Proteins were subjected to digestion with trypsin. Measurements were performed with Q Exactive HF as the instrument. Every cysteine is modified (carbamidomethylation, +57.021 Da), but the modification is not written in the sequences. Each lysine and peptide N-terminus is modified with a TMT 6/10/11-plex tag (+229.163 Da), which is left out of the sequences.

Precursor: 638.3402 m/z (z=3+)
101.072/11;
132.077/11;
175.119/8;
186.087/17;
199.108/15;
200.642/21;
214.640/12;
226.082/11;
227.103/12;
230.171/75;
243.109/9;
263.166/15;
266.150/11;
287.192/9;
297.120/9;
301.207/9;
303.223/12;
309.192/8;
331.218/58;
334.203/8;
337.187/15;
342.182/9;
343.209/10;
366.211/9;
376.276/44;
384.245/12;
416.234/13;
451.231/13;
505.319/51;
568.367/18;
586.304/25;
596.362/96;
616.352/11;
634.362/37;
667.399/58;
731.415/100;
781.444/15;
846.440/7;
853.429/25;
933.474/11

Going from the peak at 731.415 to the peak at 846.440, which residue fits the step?
Taking the difference yields 115.025, in agreement with aspartate (D), residue mass 115.027.

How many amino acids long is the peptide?
It contains 14 residues.

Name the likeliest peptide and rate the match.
{"TPPAANQASDPEEK": "near certain, 99%"}

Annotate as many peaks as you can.
101.072 is Imm-Q | 186.087 is int. AN | 199.108 is int. PE-CO | 227.103 is int. PE | 230.171 is cleaved tag | 243.109 is int. NQ | 266.150 is int. PPA | 303.223 is a1 | 331.218 is b1 | 337.187 is int. PPAA | 366.211 is y4²⁺ | 376.276 is y1 | 451.231 is int. PPAAN | 505.319 is y2 | 568.367 is a4 | 596.362 is b4 | 616.352 is y3-H2O | 634.362 is y3 | 667.399 is b5 | 731.415 is y4 | 781.444 is b6 | 846.440 is y5 | 933.474 is y6